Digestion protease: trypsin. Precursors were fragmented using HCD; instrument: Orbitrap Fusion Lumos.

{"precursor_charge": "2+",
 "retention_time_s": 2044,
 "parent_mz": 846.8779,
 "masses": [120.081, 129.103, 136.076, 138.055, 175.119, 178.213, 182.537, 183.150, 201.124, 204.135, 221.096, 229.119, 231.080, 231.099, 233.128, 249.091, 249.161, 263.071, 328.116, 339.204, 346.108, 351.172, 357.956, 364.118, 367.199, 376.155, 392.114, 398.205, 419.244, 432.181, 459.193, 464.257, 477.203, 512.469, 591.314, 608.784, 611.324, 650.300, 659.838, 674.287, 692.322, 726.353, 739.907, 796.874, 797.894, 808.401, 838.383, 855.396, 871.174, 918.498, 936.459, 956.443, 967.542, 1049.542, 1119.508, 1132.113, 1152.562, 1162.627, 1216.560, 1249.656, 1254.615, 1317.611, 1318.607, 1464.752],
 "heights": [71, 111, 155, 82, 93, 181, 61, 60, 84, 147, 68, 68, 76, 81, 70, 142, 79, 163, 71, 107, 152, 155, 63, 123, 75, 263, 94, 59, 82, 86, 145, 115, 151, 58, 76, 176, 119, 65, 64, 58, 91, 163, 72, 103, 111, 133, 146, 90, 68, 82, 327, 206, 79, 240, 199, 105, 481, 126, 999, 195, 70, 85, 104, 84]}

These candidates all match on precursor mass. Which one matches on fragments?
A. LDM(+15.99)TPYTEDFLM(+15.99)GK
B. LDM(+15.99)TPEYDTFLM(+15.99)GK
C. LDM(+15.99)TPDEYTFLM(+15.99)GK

Option A, LDM(+15.99)TPYTEDFLM(+15.99)GK. Matched b and y ion counts: 14 for A, 11 for B and 11 for C.

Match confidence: secure, 99%
Fragment assignments: immonium F (120.081); y1-H2O (129.103); immonium Y (136.076); a2 (201.124); y2 (204.135); int(M(+15.99)T-CO) (221.096); b2 (229.119); int(M(+15.99)T-H2O) (231.080); int(TE) (231.099); int(M(+15.99)T) (249.091); int(DM(+15.99)) (263.071); int(DM(+15.99)T-H2O) (346.108); y3 (351.172); int(DM(+15.99)T) (364.118); b3 (376.155); b4-H2O (459.193); y4 (464.257); b4 (477.203); y10++ (608.784); y5 (611.324); y11-H2O++ (650.300); y6 (726.353); y7 (855.396); y8 (956.443); y9 (1119.508); y10-CH4SO (1152.562); y10 (1216.560); y11 (1317.611); y11 iso1 (1318.607)